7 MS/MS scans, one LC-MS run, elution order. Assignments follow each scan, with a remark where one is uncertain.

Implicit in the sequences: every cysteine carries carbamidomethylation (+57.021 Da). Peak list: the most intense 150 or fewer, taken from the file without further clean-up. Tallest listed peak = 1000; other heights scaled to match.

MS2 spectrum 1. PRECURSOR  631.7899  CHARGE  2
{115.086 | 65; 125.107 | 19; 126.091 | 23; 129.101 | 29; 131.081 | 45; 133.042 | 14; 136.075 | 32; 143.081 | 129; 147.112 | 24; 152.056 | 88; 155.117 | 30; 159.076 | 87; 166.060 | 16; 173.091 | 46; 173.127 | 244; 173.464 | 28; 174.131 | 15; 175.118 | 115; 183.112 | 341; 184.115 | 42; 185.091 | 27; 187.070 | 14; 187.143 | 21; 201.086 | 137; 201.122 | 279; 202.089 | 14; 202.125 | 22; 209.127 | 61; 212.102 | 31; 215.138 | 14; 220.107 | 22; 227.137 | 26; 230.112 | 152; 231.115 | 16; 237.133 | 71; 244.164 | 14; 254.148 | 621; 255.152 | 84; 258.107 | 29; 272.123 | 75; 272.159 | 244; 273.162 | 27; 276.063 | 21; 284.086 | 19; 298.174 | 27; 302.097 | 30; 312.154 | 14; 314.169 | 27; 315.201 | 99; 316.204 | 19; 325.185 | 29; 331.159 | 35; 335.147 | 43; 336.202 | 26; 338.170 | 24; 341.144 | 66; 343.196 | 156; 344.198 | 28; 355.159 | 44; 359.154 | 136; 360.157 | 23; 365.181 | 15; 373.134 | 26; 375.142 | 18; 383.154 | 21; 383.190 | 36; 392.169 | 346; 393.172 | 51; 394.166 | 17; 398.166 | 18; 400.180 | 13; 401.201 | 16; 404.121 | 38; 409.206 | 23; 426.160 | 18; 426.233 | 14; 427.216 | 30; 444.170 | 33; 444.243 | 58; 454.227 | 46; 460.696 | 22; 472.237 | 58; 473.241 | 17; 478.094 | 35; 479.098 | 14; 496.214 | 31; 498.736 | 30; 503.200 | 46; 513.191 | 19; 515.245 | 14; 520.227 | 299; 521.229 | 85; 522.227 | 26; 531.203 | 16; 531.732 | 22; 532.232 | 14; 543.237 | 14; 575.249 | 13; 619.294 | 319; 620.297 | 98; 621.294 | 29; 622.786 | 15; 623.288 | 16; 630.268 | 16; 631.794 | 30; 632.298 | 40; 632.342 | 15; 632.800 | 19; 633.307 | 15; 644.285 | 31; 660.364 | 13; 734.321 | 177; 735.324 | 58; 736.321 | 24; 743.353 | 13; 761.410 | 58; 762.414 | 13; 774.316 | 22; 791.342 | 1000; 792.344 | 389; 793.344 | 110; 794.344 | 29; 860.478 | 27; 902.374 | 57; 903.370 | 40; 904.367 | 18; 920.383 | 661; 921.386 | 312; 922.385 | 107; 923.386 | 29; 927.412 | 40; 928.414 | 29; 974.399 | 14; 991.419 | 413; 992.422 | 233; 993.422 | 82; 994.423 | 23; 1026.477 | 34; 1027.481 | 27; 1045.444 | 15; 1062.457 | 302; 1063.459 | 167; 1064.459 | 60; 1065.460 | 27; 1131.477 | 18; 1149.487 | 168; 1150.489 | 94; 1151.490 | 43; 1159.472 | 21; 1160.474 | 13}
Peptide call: unknown

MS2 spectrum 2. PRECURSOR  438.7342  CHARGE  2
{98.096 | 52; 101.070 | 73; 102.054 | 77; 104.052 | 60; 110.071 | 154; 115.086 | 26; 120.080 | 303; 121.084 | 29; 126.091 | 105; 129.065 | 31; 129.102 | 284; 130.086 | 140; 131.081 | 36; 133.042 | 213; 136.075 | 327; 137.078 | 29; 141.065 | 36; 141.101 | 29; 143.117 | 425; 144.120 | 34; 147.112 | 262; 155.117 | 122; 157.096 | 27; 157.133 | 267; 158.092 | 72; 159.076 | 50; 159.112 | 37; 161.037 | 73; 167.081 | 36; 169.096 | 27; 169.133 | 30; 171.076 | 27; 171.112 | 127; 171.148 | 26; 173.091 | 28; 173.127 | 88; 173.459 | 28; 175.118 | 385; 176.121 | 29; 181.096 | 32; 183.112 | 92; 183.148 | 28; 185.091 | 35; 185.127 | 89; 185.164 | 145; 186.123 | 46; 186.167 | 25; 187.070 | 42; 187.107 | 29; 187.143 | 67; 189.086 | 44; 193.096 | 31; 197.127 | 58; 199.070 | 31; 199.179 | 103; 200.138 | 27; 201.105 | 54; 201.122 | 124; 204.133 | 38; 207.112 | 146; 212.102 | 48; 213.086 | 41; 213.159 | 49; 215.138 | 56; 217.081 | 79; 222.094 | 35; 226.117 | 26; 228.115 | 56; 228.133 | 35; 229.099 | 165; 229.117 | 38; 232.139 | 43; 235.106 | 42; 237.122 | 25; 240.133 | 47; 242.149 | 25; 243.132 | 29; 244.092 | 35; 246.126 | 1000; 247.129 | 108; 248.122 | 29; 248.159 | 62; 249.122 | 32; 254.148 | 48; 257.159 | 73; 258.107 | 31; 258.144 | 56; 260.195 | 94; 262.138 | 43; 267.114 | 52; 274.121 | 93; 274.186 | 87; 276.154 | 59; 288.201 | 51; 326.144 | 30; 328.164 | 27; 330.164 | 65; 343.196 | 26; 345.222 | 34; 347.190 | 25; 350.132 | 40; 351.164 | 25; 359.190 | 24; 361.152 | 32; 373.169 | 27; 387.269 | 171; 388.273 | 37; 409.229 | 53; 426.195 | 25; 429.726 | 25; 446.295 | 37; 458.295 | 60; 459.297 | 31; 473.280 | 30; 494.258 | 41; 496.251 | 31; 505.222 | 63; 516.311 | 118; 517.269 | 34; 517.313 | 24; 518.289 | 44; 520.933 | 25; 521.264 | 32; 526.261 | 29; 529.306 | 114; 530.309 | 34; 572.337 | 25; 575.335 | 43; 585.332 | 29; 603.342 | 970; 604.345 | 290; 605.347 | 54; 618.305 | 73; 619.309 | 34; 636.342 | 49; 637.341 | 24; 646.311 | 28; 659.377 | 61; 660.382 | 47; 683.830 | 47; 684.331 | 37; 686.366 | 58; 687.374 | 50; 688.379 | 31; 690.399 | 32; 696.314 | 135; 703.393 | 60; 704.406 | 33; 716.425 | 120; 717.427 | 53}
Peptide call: CLSEIVR
Reliability: strong, 95%
Mods: only the fixed ones | Intensity explained: 34%
Interpreted peaks: 102.054 is E immonium | 133.042 is a(1) | 158.092 is y(1)-NH3 | 175.118 is y(1) | 176.121 is y(1)+i | 246.126 is a(2) | 247.129 is a(2)+i | 257.159 is y(2)-NH3 | 274.121 is b(2) | 274.186 is y(2) | 330.164 is internal-LSE | 361.152 is b(3) | 387.269 is y(3) | 388.273 is y(3)+i | 429.726 is precursor-H2O^2 | 516.311 is y(4) | 517.313 is y(4)+i | 585.332 is y(5)-H2O | 603.342 is y(5) | 604.345 is y(5)+i | 605.347 is y(5)+2i | 716.425 is y(6) | 717.427 is y(6)+i

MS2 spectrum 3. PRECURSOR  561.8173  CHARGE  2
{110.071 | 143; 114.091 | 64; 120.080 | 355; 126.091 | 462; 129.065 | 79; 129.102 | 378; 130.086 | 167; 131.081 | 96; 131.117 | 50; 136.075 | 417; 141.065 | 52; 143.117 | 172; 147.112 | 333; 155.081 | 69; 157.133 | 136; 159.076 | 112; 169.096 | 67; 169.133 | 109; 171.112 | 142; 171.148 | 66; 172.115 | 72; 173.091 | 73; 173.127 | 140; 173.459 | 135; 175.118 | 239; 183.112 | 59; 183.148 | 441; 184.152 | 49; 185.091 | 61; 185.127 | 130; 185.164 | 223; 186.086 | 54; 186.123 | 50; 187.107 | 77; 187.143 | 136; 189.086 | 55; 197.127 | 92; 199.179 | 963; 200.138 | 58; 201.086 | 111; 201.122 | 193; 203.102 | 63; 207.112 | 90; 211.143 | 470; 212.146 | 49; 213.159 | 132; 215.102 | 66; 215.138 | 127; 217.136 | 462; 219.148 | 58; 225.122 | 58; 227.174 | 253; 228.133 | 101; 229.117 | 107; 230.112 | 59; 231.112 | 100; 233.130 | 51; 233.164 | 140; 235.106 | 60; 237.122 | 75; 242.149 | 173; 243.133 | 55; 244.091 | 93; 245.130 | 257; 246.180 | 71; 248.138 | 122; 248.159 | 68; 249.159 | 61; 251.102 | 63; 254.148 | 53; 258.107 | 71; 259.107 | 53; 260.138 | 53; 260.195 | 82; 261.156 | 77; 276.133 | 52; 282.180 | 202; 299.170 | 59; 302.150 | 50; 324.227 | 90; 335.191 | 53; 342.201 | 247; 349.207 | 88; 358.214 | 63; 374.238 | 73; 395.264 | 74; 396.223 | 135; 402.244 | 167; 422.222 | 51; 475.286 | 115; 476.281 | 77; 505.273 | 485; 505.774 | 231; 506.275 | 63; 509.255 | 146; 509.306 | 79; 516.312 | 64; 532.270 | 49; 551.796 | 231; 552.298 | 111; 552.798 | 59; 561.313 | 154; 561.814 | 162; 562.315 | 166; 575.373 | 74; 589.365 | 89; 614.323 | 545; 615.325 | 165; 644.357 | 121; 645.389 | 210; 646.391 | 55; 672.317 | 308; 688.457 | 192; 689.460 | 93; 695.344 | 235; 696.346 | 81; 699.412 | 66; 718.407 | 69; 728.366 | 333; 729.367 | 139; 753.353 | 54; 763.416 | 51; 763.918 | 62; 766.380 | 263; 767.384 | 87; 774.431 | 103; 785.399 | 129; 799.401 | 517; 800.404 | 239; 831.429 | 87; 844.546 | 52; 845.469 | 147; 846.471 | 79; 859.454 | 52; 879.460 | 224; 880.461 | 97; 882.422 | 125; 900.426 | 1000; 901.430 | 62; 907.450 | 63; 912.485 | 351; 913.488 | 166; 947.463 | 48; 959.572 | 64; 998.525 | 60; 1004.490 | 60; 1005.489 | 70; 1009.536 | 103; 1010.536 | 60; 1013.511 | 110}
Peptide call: LPLANPDLNR
Reliability: very strong, 98%
Mods: none | Intensity explained: 27%
Interpreted peaks: 175.118 is y(1) | 183.148 is a(2) | 184.152 is a(2)+i | 211.143 is b(2) | 212.146 is b(2)+i | 282.180 is internal-PLA | 299.170 is internal-LAN | 324.227 is b(3) | 395.264 is b(4) | 396.223 is internal-PLAN | 402.244 is y(3) | 505.273 is y(9)^2 | 505.774 is y(9)^2+i | 506.275 is y(9)^2+2i | 509.306 is b(5) | 561.814 is precursor^2 | 562.315 is precursor^2+i | 614.323 is y(5) | 615.325 is y(5)+i | 728.366 is y(6) | 729.367 is y(6)+i | 799.401 is y(7) | 800.404 is y(7)+i | 912.485 is y(8) | 913.488 is y(8)+i | 1009.536 is y(9) | 1010.536 is y(9)+i

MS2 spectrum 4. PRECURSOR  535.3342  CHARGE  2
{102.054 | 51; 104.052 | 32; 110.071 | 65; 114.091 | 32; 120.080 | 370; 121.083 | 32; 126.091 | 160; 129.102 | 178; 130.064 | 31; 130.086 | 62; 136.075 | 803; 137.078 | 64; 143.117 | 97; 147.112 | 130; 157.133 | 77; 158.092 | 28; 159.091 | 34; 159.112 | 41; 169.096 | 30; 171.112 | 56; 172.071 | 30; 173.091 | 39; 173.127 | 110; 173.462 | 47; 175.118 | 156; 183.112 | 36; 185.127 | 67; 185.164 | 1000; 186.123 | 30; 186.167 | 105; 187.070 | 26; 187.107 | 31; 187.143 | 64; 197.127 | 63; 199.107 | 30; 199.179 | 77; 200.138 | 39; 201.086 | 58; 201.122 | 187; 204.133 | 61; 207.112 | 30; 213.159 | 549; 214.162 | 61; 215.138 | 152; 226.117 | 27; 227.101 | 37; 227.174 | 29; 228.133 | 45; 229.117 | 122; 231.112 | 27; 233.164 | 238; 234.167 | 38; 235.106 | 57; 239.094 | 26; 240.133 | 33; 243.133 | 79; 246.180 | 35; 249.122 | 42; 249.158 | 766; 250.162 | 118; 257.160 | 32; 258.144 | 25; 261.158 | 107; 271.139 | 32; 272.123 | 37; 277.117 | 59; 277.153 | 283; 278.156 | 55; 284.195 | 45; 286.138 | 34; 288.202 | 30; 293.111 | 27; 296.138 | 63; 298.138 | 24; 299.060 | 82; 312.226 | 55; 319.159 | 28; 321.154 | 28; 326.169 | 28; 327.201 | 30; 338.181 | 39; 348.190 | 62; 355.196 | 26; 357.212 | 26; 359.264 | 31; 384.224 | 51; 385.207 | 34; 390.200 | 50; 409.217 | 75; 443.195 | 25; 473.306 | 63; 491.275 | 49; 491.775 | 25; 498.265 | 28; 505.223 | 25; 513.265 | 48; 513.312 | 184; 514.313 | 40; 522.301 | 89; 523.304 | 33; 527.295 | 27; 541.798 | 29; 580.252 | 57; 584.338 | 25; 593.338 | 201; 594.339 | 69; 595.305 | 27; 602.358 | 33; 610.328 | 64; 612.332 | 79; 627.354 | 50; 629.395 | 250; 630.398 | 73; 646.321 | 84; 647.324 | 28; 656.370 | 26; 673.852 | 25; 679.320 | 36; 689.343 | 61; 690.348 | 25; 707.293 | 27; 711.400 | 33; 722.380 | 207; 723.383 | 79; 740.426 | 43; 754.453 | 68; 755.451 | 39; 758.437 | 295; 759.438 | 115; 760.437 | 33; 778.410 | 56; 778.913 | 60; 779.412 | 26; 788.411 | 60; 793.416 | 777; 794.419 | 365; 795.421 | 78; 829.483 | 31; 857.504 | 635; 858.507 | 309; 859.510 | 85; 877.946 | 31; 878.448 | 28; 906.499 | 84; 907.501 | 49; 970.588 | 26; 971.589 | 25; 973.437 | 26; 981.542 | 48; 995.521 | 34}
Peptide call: VIVEGVNIVK
Reliability: strong, 95%
Mods: none | Intensity explained: 31%
Interpreted peaks: 102.054 is E immonium | 129.102 is y(1)-H2O | 130.086 is y(1)-NH3 | 147.112 is y(1) | 185.164 is a(2) | 186.167 is a(2)+i | 213.159 is b(2) | 214.162 is b(2)+i | 246.180 is y(2) | 271.139 is internal-GVN | 286.138 is internal-VEG | 312.226 is b(3) | 327.201 is internal-VNI | 359.264 is y(3) | 384.224 is internal-GVNI | 385.207 is internal-VEGV | 473.306 is y(4) | 629.395 is y(6) | 630.398 is y(6)+i | 711.400 is b(7) | 740.426 is y(7)-H2O | 758.437 is y(7) | 759.438 is y(7)+i | 760.437 is y(7)+2i | 857.504 is y(8) | 858.507 is y(8)+i | 859.510 is y(8)+2i | 970.588 is y(9) | 971.589 is y(9)+i

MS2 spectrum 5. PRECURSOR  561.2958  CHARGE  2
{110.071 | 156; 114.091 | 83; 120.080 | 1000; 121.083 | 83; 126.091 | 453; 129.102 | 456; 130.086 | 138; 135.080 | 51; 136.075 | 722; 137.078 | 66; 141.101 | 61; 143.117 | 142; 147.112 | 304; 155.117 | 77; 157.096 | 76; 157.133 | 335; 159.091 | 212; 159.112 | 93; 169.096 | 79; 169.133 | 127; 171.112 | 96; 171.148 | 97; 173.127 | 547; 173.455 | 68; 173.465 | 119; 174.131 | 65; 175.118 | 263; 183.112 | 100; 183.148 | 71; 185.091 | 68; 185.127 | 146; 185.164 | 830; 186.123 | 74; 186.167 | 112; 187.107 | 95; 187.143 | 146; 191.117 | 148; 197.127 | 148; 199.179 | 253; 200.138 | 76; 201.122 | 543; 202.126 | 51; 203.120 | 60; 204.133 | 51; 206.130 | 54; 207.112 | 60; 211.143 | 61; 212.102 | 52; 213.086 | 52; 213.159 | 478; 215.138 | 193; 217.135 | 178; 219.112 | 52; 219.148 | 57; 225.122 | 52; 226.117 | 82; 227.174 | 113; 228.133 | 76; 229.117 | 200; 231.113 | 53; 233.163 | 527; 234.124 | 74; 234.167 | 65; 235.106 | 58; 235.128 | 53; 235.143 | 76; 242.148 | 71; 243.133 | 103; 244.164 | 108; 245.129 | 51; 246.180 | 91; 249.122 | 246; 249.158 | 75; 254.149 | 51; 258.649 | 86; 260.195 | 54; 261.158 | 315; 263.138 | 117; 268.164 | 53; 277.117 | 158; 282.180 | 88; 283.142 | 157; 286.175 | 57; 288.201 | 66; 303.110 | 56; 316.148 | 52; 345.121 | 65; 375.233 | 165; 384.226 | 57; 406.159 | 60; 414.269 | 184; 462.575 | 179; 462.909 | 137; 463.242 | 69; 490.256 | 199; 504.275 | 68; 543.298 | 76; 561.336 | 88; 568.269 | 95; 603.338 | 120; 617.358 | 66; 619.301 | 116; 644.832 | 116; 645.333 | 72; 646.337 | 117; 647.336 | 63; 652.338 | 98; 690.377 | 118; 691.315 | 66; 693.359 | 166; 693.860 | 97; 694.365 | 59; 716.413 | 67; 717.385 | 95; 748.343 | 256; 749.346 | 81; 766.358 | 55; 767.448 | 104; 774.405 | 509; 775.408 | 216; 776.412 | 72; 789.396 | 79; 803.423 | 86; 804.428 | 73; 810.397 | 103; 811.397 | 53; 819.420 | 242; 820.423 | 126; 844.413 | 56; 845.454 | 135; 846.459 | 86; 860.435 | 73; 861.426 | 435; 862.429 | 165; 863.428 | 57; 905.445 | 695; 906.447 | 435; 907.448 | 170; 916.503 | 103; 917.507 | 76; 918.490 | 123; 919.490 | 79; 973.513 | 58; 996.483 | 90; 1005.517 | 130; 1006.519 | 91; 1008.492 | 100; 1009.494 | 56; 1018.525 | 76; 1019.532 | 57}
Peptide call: LFIEDESIR
Reliability: very strong, 99%
Mods: none | Intensity explained: 17%
Interpreted peaks: 120.080 is F immonium | 121.083 is F immonium+i | 175.118 is y(1) | 233.163 is a(2) | 234.167 is a(2)+i | 261.158 is b(2) | 288.201 is y(2) | 375.233 is y(3) | 504.275 is y(4) | 619.301 is y(5) | 748.343 is y(6) | 749.346 is y(6)+i | 861.426 is y(7) | 862.429 is y(7)+i | 863.428 is y(7)+2i | 1008.492 is y(8) | 1009.494 is y(8)+i

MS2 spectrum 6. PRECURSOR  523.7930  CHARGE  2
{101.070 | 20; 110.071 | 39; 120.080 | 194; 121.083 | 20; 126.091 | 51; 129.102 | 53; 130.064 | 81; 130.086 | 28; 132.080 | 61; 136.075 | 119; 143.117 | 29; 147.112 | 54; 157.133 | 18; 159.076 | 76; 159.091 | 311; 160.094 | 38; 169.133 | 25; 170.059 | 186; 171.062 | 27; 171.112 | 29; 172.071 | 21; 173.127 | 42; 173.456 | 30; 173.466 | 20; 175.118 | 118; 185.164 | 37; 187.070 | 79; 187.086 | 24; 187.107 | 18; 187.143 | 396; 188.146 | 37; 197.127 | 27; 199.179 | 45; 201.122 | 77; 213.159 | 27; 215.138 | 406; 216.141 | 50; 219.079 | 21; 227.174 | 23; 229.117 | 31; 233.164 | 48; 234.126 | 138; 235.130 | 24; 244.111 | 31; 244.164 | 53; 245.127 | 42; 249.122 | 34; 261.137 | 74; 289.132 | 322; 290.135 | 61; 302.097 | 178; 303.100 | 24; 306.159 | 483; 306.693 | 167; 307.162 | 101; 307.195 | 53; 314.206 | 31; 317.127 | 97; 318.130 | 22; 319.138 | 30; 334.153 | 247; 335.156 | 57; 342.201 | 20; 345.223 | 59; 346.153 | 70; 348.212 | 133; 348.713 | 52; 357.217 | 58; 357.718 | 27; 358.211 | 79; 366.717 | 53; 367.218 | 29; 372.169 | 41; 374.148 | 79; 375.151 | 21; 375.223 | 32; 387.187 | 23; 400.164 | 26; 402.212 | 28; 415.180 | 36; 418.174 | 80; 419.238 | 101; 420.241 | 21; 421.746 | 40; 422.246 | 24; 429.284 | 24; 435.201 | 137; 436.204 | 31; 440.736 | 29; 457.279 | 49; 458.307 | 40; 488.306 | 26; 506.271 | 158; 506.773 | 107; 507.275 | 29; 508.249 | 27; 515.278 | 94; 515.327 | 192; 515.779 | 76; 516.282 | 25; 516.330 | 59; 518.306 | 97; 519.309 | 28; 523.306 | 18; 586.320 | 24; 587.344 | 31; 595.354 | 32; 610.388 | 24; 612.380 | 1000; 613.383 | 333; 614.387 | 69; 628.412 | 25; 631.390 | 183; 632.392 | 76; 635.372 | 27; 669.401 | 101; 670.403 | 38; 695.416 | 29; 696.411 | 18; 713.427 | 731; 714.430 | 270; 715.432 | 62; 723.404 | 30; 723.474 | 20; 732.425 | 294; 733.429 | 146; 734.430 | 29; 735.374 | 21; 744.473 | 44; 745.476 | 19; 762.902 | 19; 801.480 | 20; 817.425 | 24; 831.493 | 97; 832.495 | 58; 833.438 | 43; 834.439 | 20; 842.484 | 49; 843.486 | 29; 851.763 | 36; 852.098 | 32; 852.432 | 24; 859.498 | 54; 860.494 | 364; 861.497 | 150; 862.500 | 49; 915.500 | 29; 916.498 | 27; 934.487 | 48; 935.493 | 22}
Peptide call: WFTPGIGIR
Reliability: weak, 50%
Other possibilities: WFTPGIGLR (weak, 50%)
I/L variants: identical fragment masses.
Interpreted peaks, assuming the first: 120.080 is F immonium | 121.083 is F immonium+i | 143.117 is internal-GI-CO | 159.091 is W immonium | 160.094 is W immonium+i | 171.112 is internal-GI | 175.118 is y(1) | 249.122 is internal-FT | 306.159 is a(2) | 306.693 is y(6)^2 | 307.162 is a(2)+i | 307.195 is y(6)^2+i | 334.153 is b(2) | 335.156 is b(2)+i | 345.223 is y(3) | 348.212 is y(7)-H2O^2 | 348.713 is y(7)-H2O^2+i | 357.217 is y(7)^2 | 357.718 is y(7)^2+i | 421.746 is y(8)-H2O^2 | 422.246 is y(8)-H2O^2+i | 435.201 is b(3) | 436.204 is b(3)+i | 458.307 is y(4) | 515.278 is precursor-NH3^2 | 515.327 is y(5) | 515.779 is precursor-NH3^2+i | 516.282 is precursor-NH3^2+2i | 516.330 is y(5)+i | 595.354 is y(6)-NH3 | 612.380 is y(6) | 613.383 is y(6)+i | 614.387 is y(6)+2i | 695.416 is y(7)-H2O | 713.427 is y(7) | 714.430 is y(7)+i | 715.432 is y(7)+2i | 842.484 is y(8)-H2O | 843.486 is y(8)-H2O+i | 860.494 is y(8) | 861.497 is y(8)+i | 862.500 is y(8)+2i

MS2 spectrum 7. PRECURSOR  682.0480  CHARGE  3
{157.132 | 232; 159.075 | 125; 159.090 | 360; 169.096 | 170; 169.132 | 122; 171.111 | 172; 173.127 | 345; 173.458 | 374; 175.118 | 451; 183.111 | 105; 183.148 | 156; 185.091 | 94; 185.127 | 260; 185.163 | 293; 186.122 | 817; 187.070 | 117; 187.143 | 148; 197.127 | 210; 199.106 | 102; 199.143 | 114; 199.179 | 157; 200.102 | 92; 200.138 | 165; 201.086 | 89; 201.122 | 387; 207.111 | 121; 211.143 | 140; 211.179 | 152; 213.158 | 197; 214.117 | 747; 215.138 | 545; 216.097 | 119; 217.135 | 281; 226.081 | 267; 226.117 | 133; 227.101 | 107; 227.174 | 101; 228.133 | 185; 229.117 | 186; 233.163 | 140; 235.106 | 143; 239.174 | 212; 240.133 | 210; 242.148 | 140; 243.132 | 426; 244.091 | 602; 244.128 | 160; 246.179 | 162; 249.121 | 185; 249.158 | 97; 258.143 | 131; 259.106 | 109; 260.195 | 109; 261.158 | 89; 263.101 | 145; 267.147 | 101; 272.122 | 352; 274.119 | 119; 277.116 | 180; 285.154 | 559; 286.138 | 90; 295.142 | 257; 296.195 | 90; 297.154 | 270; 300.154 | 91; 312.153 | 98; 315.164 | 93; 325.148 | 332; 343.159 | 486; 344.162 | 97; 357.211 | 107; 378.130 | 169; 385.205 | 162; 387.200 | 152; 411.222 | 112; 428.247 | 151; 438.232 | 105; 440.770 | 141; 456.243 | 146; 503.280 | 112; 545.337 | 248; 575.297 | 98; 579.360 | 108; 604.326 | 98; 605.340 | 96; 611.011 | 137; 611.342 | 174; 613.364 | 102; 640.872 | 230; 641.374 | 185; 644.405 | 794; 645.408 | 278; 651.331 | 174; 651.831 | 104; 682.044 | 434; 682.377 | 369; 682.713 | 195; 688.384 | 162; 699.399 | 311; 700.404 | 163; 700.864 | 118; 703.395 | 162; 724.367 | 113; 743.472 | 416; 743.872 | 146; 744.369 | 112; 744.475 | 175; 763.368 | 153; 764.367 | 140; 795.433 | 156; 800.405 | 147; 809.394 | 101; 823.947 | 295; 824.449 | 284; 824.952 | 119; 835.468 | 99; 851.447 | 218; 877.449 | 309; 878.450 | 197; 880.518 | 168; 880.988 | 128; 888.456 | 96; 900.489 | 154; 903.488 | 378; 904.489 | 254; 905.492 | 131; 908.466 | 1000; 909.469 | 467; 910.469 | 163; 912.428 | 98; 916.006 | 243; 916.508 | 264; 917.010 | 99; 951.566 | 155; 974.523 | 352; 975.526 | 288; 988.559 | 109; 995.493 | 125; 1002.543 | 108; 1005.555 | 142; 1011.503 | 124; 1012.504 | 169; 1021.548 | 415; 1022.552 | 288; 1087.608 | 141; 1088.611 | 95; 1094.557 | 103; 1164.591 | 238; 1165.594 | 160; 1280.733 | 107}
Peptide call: no confident match

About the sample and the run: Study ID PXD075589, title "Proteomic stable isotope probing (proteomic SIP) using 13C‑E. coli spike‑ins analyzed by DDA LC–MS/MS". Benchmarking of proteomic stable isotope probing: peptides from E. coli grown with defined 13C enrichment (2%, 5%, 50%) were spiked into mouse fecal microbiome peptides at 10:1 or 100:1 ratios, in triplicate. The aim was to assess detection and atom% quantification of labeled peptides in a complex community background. The sample: organism: mouse gut microbiome with Escherichia coli spike-in; material: feces peptides spiked with E. coli peptides; treatment: 13C-labeled E. coli peptide spike-in; dose: 50 atom% 13C. Digestion: trypsin. Which instrument and fragmentation? Orbitrap Fusion and HCD.